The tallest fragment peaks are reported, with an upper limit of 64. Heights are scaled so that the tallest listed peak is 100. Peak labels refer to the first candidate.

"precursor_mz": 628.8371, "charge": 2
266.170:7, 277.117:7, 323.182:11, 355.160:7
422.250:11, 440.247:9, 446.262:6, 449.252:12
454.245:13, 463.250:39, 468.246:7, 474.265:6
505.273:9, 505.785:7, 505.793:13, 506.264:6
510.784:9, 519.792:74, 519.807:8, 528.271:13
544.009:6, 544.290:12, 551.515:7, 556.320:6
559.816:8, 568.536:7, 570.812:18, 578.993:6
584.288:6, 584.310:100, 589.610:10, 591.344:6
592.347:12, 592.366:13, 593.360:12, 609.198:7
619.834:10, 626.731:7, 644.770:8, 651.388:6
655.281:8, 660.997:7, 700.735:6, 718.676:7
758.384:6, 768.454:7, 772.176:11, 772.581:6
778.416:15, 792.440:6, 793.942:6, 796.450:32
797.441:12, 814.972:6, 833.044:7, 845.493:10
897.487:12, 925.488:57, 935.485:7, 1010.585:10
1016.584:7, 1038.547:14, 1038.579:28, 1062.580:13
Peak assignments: 277.117 -> FE internal | 323.182 -> b3 | 422.250 -> b4 | 454.245 -> b9-H2O++ | 463.250 -> b9++ | 510.784 -> b10-H2O++ | 519.792 -> b10++ | 584.310 -> b11++ | 592.366 -> b6 | 619.834 -> p-H2O++ | 768.454 -> a8 | 796.450 -> b8 | 925.488 -> b9 | 1010.585 -> a10 | 1038.579 -> b10 | 1062.580 -> y10
Ranked matches:
#1 GHKVGLGFELEA - high, 99%
Modified residues: none
Chemical formula: C57H89N15O17
Calculated mass: 1255.6561 Da
Precursor error: +2.8 ppm
Bonds covered: 8 of 11
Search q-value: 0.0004
Organism: Mus musculus
Neutral mass: 1255.660 Da

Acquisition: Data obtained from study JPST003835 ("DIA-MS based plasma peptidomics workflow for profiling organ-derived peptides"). Sample: Mus musculus. The sample: material: liver; extract: endogenous peptide extract. The samples were not digested with a protease. Instrument: timsTOF HT.